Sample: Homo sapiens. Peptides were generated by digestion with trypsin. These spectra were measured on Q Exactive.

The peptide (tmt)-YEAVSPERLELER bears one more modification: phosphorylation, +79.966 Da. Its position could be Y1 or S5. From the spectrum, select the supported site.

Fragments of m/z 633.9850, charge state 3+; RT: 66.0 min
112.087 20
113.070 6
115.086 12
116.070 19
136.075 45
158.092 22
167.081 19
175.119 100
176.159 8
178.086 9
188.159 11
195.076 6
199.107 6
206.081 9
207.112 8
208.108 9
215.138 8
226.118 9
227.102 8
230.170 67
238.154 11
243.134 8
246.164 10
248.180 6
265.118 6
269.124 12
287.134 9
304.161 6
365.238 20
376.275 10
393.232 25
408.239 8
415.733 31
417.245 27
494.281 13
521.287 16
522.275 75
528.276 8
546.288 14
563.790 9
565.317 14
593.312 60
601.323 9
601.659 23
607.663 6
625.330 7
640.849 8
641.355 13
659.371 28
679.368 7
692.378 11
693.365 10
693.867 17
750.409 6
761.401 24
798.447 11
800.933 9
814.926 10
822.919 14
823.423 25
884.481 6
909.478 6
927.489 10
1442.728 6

The modification is placed on S5, which gives (tmt)-YEAVS(ph)PERLELER. It is S5, and not Y1, that fits b1 at 393.232, b2 at 522.275 and b3 at 593.312.

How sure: 99%
Labelled peaks: {"112.087": "immonium R-NH3", "136.075": "immonium Y", "158.092": "y1-NH3", "175.119": "y1", "199.107": "internal PE-CO", "215.138": "internal LE-CO", "227.102": "internal PE", "230.170": "cleaved tag", "243.134": "internal LE", "287.134": "y2-NH3", "304.161": "y2", "365.238": "a1", "393.232": "b1", "408.239": "y6 2+", "417.245": "y3", "494.281": "a2", "521.287": "y8 2+", "522.275": "b2", "528.276": "y4-H2O", "546.288": "y4", "565.317": "a3", "593.312": "b3", "601.323": "precursor-H3PO4 3+", "625.330": "internal PERLE", "640.849": "y11-H3PO4 2+", "641.355": "y5-H2O", "659.371": "y5", "692.378": "b4", "693.365": "b10-H3PO4 2+", "693.867": "b10-H3PO4 2+ iso1", "761.401": "b5-H3PO4", "798.447": "y6-NH3", "927.489": "y7-NH3"}